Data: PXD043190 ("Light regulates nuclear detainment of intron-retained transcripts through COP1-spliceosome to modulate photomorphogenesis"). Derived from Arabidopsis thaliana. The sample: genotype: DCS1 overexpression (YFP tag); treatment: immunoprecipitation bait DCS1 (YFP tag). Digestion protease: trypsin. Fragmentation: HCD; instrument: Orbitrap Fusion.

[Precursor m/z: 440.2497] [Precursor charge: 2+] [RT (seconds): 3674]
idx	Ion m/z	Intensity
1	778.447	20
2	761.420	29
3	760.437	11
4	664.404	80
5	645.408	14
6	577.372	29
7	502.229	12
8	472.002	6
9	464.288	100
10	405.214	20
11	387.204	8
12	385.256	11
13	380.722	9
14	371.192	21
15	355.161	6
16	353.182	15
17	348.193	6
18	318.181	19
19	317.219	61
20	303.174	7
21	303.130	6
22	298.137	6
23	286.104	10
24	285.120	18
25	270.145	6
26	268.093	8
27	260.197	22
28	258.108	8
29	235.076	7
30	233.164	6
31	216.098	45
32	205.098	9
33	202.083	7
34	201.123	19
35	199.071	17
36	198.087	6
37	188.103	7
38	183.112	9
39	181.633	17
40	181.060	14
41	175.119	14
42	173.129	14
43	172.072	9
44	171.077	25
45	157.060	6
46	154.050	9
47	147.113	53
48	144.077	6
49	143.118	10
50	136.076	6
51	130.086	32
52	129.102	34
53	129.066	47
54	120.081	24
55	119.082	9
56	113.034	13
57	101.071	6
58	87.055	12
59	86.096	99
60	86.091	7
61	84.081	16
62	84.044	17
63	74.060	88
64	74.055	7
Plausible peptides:
  TNSLFGLK	99%
Calculated monoisotopic mass: 878.4862 Da
Share of listed intensity explained: 72%
Bonds covered: 7 of 7
Organism: Arabidopsis thaliana
Precursor neutral mass: 878.485 Da
Peak assignments:
* 147.11 = y1
* 260.20 = y2
* 317.22 = y3
* 464.29 = y4
* 577.37 = y5
* 664.40 = y6
* 778.45 = y7
* 216.10 = b2
* 303.13 = b3
* 129.10 = y1-H2O
* 130.09 = y1-NH3
* 760.44 = y7-H2O
* 761.42 = y7-NH3
* 380.72 = y7-H2O^2
* 198.09 = b2-H2O
* 199.07 = b2-NH3
* 285.12 = b3-H2O
* 286.10 = b3-NH3
* 74.06 = a1
* 188.10 = a2
* 173.13 = internal SL-CO
* 183.11 = internal SL-H2O
* 201.12 = internal SL
* 202.08 = internal NS
* 205.10 = internal FG
* 318.18 = internal LFG
* 348.19 = internal SLF
* 405.21 = internal SLFG
* 84.08 = imm(K-NH3)
* 86.10 = imm(L/I)
* 87.06 = imm(N)
* 120.08 = imm(F)